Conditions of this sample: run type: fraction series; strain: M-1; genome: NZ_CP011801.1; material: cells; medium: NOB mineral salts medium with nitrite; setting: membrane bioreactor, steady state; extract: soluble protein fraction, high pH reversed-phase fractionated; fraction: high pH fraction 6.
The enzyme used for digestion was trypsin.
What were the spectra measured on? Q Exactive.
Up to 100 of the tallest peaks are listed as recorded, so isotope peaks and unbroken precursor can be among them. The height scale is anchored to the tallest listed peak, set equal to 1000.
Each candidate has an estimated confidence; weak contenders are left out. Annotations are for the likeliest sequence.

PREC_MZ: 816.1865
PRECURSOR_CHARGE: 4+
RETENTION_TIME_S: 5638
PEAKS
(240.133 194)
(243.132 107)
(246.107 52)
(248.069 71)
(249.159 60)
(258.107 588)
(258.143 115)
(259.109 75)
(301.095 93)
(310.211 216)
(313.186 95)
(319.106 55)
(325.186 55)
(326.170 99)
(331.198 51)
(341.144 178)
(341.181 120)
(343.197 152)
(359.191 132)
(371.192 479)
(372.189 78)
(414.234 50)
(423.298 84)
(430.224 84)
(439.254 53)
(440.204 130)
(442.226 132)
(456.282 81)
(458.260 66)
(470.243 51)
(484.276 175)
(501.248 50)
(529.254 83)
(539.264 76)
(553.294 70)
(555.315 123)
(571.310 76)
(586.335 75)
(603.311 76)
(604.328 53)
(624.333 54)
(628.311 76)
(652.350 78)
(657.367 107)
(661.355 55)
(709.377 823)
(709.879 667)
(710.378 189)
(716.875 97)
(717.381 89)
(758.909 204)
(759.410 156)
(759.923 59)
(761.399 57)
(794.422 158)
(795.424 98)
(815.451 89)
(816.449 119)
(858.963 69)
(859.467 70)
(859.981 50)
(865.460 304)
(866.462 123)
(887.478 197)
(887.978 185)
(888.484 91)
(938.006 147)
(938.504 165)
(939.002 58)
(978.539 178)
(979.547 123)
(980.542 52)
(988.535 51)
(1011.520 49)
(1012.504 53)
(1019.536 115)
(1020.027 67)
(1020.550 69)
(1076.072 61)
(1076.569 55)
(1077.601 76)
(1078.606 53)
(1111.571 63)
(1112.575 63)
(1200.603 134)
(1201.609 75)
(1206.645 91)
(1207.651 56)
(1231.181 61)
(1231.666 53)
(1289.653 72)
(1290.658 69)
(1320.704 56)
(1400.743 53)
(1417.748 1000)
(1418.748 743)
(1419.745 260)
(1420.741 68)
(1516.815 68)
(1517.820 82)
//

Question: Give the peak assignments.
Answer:
mz,ion
430.224,y4
586.335,y5 +R
657.367,y6 +A
794.422,y7 +H
865.460,y8 +A
978.539,y9 +I
1077.601,y10 +V
1206.645,y11 +E
1320.704,y12 +N
1417.748,y13 +P
709.377,y13++
1516.815,y14 +V
758.909,y14++
858.963,y16++ +SL
887.478,y17++ +G
938.006,y18++ +T
1019.536,y19++ +Y
1076.072,y20++ +L
258.107,b3 +GAE
371.192,b4 +L
484.276,b5 +I
555.315,b6 +A
1012.504,b10
1111.571,b11 +V
652.350,y12-NH3++
1400.743,y13-NH3
624.333,b7-H2O
343.197,a4
456.282,a5
240.133,internal GSL-H2O
243.132,internal EL
246.107,internal TGS
248.069,internal SC[Carbamidomethyl]
258.143,internal GSL
301.095,internal ASC[Carbamidomethyl]-H2O
310.211,internal PIV
319.106,internal ASC[Carbamidomethyl]
341.144,internal PNE
359.191,internal TGSL
470.243,internal C[Carbamidomethyl]PIV
553.294,internal PNEVI
259.109,b3 iso1
709.879,y13++ iso1
710.378,y13++ iso2
759.410,y14++ iso1
795.424,y7 iso1
859.467,y16++ iso1
866.462,y8 iso1
887.978,y17++ iso1
888.484,y17++ iso2
938.504,y18++ iso1
939.002,y18++ iso2
979.547,y9 iso1
1076.569,y20++ iso1
1078.606,y10 iso1
1112.575,b11 iso1
1207.651,y11 iso1
1418.748,y13 iso1
1419.745,y13 iso2
1420.741,y13 iso3
1517.820,y14 iso1

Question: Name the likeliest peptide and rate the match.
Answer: GAELIASC[Carbamidomethyl]PIVLYTGSLVPNEVIAHARPDAK
Confidence in the match: confident, 99%
Competing matches: none close

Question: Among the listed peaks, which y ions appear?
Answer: y4, y5, y6, y7, y8, y9, y10, y11, y12, y13, y14, y16, y17, y18, y19 and y20.